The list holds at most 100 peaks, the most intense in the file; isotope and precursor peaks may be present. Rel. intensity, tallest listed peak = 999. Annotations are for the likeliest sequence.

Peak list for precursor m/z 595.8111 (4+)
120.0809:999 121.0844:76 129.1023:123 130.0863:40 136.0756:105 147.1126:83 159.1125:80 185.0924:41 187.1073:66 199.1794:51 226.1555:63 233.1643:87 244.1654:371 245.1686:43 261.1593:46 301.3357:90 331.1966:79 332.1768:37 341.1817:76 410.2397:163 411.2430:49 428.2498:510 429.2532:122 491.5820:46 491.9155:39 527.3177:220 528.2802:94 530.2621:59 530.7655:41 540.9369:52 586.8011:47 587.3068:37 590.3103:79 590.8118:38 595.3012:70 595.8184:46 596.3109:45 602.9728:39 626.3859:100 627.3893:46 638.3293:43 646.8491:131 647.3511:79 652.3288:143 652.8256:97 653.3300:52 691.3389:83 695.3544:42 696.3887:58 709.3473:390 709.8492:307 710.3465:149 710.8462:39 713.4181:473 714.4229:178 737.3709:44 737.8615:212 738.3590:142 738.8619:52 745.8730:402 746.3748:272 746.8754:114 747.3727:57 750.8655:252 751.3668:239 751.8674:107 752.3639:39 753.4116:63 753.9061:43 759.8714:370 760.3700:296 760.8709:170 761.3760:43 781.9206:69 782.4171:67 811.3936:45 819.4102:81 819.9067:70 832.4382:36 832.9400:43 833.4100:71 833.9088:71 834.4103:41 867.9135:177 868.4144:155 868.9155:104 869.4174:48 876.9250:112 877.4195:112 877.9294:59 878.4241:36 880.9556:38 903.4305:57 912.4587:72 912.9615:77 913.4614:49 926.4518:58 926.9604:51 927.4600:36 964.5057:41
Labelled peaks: 147.1126 y1+, 590.3103 y9++, 646.8491 y10++, 696.3887 y11++, 753.4116 y12++, 781.9206 y13++, 832.4382 y14++, 261.1593 b2+, 129.1023 y1-H2O+, 130.0863 y1-NH3+, 530.2621 y4-NH3+, 638.3293 y10-NH3++, 880.9556 y15-NH3++, 233.1643 a2+, 120.0809 imm F, 136.0756 imm Y, 121.0844 imm F isotope, 590.8118 y9++ isotope, 647.3511 y10++ isotope, 782.4171 y13++ isotope, 832.9400 y14++ isotope
Ranked matches:
1. IFGVDANTGNVLAYERLDREK: near certain, 99%
Modifications: none; Precursor mass error: -1.2 ppm; Bonds covered: 8 of 20; Taxon: Mus musculus; Measured neutral mass: 2379.215 Da; Residues the ladder does not order: I1-F2, G3-N7, A13-E20

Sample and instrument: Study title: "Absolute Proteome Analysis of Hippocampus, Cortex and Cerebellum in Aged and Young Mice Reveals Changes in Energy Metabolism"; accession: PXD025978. The analysed material came from Mus musculus. Cleaved with trypsin. Data were collected with HCD fragmentation on Q Exactive HF.